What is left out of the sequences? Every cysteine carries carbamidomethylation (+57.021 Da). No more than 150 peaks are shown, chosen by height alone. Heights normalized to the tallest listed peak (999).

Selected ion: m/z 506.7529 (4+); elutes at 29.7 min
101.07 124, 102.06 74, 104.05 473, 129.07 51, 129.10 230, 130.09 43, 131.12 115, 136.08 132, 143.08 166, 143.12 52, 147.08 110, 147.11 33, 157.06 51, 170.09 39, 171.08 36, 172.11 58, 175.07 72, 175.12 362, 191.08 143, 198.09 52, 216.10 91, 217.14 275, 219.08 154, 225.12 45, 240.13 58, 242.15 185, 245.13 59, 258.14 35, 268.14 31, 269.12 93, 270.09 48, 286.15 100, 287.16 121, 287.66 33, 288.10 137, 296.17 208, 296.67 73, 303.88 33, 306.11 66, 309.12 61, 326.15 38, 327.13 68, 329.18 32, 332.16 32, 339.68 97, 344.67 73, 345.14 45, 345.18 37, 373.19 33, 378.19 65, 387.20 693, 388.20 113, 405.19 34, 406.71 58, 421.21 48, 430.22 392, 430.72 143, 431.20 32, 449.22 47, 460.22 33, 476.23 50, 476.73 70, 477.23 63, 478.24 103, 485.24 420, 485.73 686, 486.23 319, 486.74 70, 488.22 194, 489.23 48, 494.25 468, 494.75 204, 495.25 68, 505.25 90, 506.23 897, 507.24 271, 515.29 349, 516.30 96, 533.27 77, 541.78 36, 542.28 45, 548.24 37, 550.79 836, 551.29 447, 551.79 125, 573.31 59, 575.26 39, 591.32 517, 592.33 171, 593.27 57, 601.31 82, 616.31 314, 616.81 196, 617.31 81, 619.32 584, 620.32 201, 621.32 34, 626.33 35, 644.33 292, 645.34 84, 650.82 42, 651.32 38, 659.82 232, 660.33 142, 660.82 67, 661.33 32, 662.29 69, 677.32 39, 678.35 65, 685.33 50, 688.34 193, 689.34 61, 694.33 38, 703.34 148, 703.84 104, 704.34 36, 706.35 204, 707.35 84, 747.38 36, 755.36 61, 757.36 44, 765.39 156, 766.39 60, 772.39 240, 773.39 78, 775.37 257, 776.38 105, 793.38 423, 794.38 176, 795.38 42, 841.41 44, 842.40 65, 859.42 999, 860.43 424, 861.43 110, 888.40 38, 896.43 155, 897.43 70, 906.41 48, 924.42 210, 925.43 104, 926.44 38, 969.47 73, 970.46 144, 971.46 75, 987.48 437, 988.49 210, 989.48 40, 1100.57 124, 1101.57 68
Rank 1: ERYGISSMIQSQEKPDR (high, 99%)
PTMs: none | Calculated mass: 2022.9793 Da | Explained intensity: 82% | Cleavages seen: 13 of 16 | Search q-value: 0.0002 | Protein match: Aspartate--tRNA ligase, cytoplasmic (DARS1, P14868) | Taxon: Homo sapiens | Precursor neutral mass: 2022.982 Da | Residues the ladder does not order: E1-R2, G4-I5, P15-D16
Annotation:
- y1, 175.12
- y3, 387.20
- y4, 515.29
- y5, 644.33
- y6, 772.39
- y7, 859.42
- y7++, 430.22
- y8, 987.48
- y8++, 494.25
- y9, 1100.57
- y9++, 550.79
- y10++, 616.31
- y11++, 659.82
- y12++, 703.34
- b2, 286.15
- b3, 449.22
- b5, 619.32
- b6, 706.35
- b7, 793.38
- b8, 924.42
- y5-H2O, 626.33
- y6-NH3++, 378.19
- y7-H2O, 841.41
- y7-NH3, 842.40
- y8-H2O, 969.47
- y8-NH3, 970.46
- y8-H2O++, 485.24
- y8-NH3++, 485.73
- y9-H2O++, 541.78
- y11-H2O++, 650.82
- y12-H2O++, 694.33
- b2-H2O, 268.14
- b2-NH3, 269.12
- b3-H2O, 431.20
- b4-H2O, 488.22
- b5-H2O, 601.31
- b6-H2O, 688.34
- b6-H2O++, 344.67
- b7-H2O, 775.37
- b8-H2O, 906.41
- a1, 102.06
- a5, 591.32
- a6, 678.35
- a7, 765.39
- a8, 896.43
- SS-CO internal, 147.08
- SS-H2O internal, 157.06
- SS internal, 175.07
- SM-CO internal, 191.08
- QS-H2O internal, 198.09
- QS internal, 216.10
- MI-CO internal, 217.14
- SM internal, 219.08
- EK-H2O internal, 240.13
- IQ internal, 242.15
- MI internal, 245.13
- EK internal, 258.14
- SSM-H2O internal, 288.10
- SSM internal, 306.11
- SQE-H2O internal, 327.13
- IQS internal, 329.18
- SMI internal, 332.16
- SQE internal, 345.14
- GISS internal, 345.18
- MIQ internal, 373.19
- SMIQ internal, 460.22
- imm. Q, 101.07
- imm. M, 104.05
- imm. Y, 136.08
- y3 M+1, 388.20
- y7++ M+1, 430.72
- y8-NH3++ M+1, 486.23
- y8-NH3++ M+2, 486.74
- b4-H2O M+1, 489.23
- y8++ M+1, 494.75
- y8++ M+2, 495.25
- y4 M+1, 516.30
- y9-H2O++ M+1, 542.28
- y9++ M+1, 551.29
- y9++ M+2, 551.79
- a5 M+1, 592.33
- y10++ M+1, 616.81
- y10++ M+2, 617.31
- b5 M+1, 620.32
- b5 M+2, 621.32
- y5 M+1, 645.34
- y11-H2O++ M+1, 651.32
- y11++ M+1, 660.33
- y11++ M+2, 660.82
- y11++ M+3, 661.33
- b6-H2O M+1, 689.34
- y12++ M+1, 703.84
- y12++ M+2, 704.34
- b6 M+1, 707.35
- a7 M+1, 766.39
- y6 M+1, 773.39
- b7-H2O M+1, 776.38
- b7 M+1, 794.38
- y7 M+1, 860.43
- y7 M+2, 861.43
- a8 M+1, 897.43
- b8 M+1, 925.43
- b8 M+2, 926.44
- y8-NH3 M+1, 971.46
- y8 M+1, 988.49
- y9 M+1, 1101.57

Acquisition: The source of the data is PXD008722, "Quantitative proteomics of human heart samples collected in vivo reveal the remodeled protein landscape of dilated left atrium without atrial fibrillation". The sample is from Homo sapiens. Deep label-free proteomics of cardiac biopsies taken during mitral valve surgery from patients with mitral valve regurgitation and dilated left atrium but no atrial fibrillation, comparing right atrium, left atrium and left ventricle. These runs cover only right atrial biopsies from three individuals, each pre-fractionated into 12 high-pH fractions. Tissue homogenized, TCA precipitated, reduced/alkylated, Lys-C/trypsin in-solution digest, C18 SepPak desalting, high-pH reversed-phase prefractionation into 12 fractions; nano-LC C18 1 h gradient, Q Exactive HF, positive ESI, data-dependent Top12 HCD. Sample details: material: right atrium biopsy; clinical group: mitral valve regurgitation; fraction: 1. The peptides result from digestion with trypsin. Fragmentation | HCD.